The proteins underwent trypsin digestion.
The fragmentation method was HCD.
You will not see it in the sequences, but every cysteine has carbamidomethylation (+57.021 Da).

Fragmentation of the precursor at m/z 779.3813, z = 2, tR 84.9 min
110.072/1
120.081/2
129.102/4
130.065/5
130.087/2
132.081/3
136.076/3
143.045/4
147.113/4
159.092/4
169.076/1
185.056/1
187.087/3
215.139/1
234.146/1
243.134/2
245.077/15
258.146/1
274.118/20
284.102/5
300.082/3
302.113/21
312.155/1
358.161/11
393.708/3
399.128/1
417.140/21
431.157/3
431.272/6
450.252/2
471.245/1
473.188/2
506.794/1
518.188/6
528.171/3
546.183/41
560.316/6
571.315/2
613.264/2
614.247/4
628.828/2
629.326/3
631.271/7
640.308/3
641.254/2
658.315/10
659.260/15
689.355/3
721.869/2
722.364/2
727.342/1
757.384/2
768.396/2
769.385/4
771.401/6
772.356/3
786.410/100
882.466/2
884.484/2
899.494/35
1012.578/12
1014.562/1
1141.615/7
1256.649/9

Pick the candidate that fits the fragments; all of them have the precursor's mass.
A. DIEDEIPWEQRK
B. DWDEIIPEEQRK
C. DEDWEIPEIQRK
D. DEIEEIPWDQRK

DWDEIIPEEQRK, labeled B.

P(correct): 99%
Assignments: y1 at 147.113, y3 at 431.272, y4 at 560.316, y5 at 689.355, y6 at 786.410, y6++ at 393.708, y7 at 899.494, y7++ at 450.252, y8 at 1012.578, y8++ at 506.794, y9 at 1141.615, y9++ at 571.315, y10 at 1256.649, y10++ at 628.828, y11++ at 721.869, b2 at 302.113, b3 at 417.140, b4 at 546.183, b5 at 659.260, b6 at 772.356, y1-H2O at 129.102, y1-NH3 at 130.087, y6-H2O at 768.396, y6-NH3 at 769.385, y7-NH3 at 882.466, b2-H2O at 284.102, b3-H2O at 399.128, b4-H2O at 528.171, b5-H2O at 641.254, a2 at 274.118, a4 at 518.188, a5 at 631.271, internal EI-CO at 215.139, internal EI at 243.134, internal DE at 245.077, internal DEI at 358.161, internal WDE at 431.157, internal DEII at 471.245, internal PEEQR at 640.308, immonium W at 159.092, y11++ isotope at 722.364